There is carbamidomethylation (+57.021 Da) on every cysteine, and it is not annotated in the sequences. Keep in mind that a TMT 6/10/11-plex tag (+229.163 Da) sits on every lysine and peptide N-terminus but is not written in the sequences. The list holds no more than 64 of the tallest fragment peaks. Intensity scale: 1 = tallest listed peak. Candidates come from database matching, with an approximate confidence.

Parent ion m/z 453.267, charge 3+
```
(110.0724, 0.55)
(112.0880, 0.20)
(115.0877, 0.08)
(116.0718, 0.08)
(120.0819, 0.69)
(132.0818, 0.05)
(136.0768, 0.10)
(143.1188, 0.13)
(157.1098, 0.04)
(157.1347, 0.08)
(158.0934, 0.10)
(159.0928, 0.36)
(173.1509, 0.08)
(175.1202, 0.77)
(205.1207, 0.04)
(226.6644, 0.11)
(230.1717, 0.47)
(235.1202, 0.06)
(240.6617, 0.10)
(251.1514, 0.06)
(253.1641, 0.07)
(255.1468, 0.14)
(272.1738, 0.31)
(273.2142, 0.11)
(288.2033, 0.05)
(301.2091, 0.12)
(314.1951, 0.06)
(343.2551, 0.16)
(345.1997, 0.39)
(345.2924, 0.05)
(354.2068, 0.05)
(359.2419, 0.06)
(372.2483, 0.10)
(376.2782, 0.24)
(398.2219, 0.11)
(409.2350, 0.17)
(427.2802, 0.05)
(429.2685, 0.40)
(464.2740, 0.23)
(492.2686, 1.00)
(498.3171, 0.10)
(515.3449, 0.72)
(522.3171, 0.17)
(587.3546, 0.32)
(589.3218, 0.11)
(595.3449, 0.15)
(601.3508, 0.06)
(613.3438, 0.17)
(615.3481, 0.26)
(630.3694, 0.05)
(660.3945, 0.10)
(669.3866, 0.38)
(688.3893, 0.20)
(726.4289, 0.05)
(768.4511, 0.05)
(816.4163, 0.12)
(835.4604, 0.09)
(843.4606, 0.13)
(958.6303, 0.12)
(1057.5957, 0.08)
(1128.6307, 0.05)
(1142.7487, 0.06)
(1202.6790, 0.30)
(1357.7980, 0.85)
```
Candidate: AAGWLDALRR - 99%
Elemental formula: C58[13C]4H101N18[15N]O15
Monoisotopic mass: 1356.7829 Da
Backbone bonds with an ion: 7 of 9
Measured neutral mass: 1356.779 Da
Ion assignments: prec (1357.80); y1 (175.12); y4 (515.34); cleaved tag (230.17); b3 (429.27); imm. W (159.09); a4 (587.35); b4 (615.35); imm. R-NH3 (112.09); y5-NH3 (613.34); b6 (843.46); b1 (301.21); a1 (273.21); y1-NH3 (158.09); b2 (372.25); y4-NH3 (498.32); y9 (1057.60); y2-NH3 (314.20); y5 (630.37); y3-NH3 (427.28); y6-NH3 (726.43); y1-H2O (157.11)

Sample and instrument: Taxonomy: Cupriavidus necator H16. The sample: strain: H16; material: cells. Digested with trypsin. Spectra were acquired on Q Exactive. Charge deconvolution was applied to those fragments whose charge was readable.